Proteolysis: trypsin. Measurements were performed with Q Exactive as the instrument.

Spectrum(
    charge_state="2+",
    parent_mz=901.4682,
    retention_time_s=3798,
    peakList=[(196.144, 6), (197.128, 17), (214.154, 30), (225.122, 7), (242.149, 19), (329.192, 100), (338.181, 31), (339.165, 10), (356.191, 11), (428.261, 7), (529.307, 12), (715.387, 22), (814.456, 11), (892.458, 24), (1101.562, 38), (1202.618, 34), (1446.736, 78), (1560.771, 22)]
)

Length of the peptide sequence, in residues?
Its length is 16 residues.

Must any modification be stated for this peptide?
Nope.

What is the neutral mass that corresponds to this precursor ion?
1800.922 Da. Working: subtract the proton mass 1.00728 from the m/z, then multiply by 2.

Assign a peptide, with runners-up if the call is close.
QINPFTGTEVWTVPGR
Posterior probability: 99%

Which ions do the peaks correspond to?
internal-VP: 197.128
a2: 214.154
b2-17: 225.122
b2: 242.149
y3: 329.192
b3-18: 338.181
b3-17: 339.165
b3: 356.191
y4: 428.261
y5: 529.307
y6: 715.387
y7: 814.456
precursor-18^2: 892.458
y10: 1101.562
y11: 1202.618
y13: 1446.736
y14: 1560.771

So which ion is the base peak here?
mz=329.192; ion=y3; description=the last 3 residues (PGR), charge 1+

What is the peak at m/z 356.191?
m/z 356.191 is labelled b3, which refers to the first 3 residues (QIN), charge 1+.

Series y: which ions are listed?
y3, y4, y5, y6, y7, y10, y11, y13 and y14.